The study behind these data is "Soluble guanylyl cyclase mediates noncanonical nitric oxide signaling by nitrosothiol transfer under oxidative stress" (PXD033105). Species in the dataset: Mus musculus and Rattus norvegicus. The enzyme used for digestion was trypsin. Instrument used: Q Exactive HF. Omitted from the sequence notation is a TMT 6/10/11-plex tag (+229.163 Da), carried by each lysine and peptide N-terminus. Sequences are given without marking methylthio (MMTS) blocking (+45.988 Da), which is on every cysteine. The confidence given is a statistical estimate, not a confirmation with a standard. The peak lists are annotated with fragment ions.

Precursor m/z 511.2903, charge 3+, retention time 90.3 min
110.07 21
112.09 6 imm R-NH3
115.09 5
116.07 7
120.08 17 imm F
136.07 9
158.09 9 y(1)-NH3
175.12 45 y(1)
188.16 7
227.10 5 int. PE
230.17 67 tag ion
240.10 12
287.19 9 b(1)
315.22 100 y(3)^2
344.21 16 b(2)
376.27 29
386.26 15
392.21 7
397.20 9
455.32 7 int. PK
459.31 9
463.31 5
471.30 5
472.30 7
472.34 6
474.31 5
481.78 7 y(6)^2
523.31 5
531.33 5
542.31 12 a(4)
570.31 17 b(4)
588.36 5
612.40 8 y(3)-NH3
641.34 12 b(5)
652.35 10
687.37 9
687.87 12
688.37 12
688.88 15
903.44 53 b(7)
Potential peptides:
1. GGPEAFDPKR	0.99
Modifications: only the fixed ones
Calculated mass: 1530.8560 Da
Matched intensity: 63%
Bonds covered: 6 of 9
Precursor neutral mass: 1530.849 Da
Stretches of unproven order: P3-E4, F6-D7, P8-K9